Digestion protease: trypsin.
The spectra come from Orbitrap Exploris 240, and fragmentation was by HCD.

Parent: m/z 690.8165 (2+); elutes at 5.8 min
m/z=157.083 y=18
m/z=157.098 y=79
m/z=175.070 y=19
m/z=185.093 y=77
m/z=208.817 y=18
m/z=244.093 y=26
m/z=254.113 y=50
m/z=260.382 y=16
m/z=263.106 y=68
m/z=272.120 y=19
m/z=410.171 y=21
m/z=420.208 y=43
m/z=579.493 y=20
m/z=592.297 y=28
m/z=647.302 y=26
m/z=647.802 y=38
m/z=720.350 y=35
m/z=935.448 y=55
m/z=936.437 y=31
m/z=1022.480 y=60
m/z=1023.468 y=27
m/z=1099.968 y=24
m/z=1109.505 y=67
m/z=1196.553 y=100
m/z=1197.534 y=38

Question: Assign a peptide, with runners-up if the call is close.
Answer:
1) SPSSSSQQTASGEK 99%

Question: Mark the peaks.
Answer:
| m/z | ion |
|---|---|
| 157.10 | a2 |
| 185.09 | b2 |
| 254.11 | b3-H2O |
| 272.12 | b3 |
| 420.21 | y4 |
| 592.30 | y6 |
| 647.30 | y13^2+ |
| 647.80 | y13^2+ isotope |
| 720.35 | y7 |
| 935.45 | y9 |
| 1022.48 | y10 |
| 1109.51 | y11 |
| 1196.55 | y12 |

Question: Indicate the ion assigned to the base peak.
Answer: m/z 1196.553 is y12: the last 12 residues (SSSSQQTASGEK), charge 1+.

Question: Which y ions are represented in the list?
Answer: y4, y6, y7, y9, y10, y11, y12 and y13.